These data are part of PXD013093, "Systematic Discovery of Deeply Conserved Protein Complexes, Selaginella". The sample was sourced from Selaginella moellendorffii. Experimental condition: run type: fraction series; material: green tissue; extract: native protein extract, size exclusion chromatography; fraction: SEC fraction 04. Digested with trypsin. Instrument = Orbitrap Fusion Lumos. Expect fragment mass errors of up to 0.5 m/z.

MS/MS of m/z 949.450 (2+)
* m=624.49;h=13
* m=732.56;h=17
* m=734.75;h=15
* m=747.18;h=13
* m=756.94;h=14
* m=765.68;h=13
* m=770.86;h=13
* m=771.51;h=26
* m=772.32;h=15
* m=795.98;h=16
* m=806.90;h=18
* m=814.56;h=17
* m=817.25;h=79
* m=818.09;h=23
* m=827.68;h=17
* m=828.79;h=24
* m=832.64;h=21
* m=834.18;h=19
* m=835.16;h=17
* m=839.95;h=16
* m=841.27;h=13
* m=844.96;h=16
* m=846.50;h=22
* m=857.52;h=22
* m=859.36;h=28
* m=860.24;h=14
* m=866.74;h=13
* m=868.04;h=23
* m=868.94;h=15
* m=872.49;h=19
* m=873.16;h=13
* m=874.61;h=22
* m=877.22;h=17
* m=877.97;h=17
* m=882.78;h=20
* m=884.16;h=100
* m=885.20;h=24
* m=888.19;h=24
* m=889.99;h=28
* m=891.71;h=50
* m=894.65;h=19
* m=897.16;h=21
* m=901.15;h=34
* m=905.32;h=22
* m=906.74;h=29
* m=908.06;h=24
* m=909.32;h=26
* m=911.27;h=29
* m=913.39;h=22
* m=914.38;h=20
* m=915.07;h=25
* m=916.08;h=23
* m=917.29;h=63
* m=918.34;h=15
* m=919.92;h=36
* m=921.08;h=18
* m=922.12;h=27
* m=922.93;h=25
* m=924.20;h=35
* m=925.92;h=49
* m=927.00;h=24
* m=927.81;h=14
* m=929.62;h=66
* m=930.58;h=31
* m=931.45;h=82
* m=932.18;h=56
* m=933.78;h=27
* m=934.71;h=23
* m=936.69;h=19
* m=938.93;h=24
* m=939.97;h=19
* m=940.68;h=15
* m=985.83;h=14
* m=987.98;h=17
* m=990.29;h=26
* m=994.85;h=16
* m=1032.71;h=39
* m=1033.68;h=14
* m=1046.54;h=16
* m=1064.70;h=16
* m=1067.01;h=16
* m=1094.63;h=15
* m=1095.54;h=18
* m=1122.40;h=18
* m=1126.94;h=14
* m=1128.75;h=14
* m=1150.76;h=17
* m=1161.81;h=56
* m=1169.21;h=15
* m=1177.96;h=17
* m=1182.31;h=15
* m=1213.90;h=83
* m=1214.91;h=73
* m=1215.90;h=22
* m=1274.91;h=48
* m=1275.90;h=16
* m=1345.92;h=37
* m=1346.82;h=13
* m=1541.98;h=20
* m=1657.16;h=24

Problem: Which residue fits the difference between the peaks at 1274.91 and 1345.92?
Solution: Between the peaks lies a gap of 71.01, matching alanine (A), for which the residue mass is 71.04.

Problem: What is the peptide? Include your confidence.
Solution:
* LQDPVALEDANNAEEGGR, 99%

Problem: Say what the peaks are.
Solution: 624.49 b6; 732.56 y7; 846.50 y8; 866.74 b8; 940.68 precursor-H2O++; 1032.71 y10; 1033.68 y10 iso1; 1161.81 y11; 1274.91 y12; 1275.90 y12 iso1; 1345.92 y13; 1346.82 y13 iso1; 1541.98 y15; 1657.16 y16

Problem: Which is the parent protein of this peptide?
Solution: Btz domain-containing protein (SELMODRAFT_441392, D8RJ69), residues 52 to 69; the same sequence is also encoded elsewhere (other genes: 1).

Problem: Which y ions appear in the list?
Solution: y7, y8, y10, y11, y12, y13, y15 and y16.